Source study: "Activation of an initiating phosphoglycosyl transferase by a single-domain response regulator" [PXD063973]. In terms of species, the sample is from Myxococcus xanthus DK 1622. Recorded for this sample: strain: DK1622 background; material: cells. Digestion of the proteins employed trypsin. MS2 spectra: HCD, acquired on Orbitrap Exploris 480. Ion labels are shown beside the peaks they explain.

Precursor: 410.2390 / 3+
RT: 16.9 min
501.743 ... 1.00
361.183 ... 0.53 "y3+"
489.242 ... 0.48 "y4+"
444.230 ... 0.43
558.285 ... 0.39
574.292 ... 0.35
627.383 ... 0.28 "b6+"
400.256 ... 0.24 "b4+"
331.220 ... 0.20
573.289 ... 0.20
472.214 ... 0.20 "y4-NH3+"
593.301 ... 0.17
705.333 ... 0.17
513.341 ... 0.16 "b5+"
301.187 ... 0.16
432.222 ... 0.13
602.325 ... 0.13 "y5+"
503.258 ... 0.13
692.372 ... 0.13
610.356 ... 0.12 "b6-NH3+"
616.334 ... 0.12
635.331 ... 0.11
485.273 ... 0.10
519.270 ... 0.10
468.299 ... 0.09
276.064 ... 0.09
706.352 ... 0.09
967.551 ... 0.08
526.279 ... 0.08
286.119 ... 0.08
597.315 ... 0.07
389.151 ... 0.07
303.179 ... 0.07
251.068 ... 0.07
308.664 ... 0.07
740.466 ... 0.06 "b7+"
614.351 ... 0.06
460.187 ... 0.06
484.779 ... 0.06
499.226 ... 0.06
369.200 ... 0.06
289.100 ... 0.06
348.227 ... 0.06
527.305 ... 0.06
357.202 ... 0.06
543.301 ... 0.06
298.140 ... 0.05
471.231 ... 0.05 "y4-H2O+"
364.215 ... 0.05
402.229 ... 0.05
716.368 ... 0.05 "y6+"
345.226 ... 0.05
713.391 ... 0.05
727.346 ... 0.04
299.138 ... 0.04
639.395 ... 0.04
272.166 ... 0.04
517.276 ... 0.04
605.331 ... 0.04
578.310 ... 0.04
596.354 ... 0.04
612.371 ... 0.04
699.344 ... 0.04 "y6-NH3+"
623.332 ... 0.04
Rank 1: KTGLINIQGER (almost certain, 99%)
Monoisotopic mass: 1227.6935 Da; Intensity explained: 28%; Organism: Myxococcus xanthus; Neutral mass: 1227.695 Da; Residues whose order the peaks leave open: K1-L4, G9-R11